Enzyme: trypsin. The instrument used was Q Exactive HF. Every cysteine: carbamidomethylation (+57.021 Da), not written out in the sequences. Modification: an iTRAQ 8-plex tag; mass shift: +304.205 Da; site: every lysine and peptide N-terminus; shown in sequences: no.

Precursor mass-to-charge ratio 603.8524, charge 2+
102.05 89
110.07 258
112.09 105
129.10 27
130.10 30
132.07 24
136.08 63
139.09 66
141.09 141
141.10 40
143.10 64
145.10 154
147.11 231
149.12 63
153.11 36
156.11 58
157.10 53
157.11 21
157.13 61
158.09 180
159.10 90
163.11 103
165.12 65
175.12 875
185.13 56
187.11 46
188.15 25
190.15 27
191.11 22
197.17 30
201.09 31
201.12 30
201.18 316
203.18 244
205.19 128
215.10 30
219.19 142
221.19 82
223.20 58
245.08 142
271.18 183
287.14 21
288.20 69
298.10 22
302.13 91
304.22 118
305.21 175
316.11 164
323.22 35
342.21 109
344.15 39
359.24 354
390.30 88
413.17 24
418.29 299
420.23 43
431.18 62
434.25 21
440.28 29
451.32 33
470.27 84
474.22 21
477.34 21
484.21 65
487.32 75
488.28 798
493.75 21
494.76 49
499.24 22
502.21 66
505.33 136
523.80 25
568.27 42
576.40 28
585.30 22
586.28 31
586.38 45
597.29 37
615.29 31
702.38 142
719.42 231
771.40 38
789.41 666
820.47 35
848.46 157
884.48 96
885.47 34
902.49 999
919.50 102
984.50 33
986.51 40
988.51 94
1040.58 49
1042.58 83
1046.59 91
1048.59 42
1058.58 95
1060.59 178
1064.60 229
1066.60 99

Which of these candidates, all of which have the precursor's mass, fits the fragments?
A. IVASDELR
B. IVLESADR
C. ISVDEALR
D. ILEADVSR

Answer: C, ISVDEALR. Tally of matched b and y ions: 5 for A, 3 for B, 11 for C and 3 for D.

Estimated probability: 99%
Peak annotations: 102.05: imm E, 112.09: imm R-NH3, 157.13: internal-AL-CO, 158.09: y1-NH3, 175.12: y1, 185.13: internal-AL, 187.11: internal-SV, 201.09: internal-EA, 215.10: internal-VD, 245.08: internal-DE, 271.18: y2-NH3, 288.20: y2, 298.10: internal-DEA-H2O, 302.13: internal-SVD, 316.11: internal-DEA, 342.21: y3-NH3, 344.15: internal-VDE, 359.24: y3, 390.30: a1, 418.29: b1, 431.18: internal-SVDE, 470.27: y4-H2O, 477.34: a2, 487.32: b2-H2O, 488.28: y4, 505.33: b2, 576.40: a3, 585.30: y5-H2O, 586.28: y5-NH3, 586.38: b3-H2O, 702.38: y6, 719.42: b4, 771.40: y7-H2O, 789.41: y7, 820.47: a5, 848.46: b5, 919.50: b6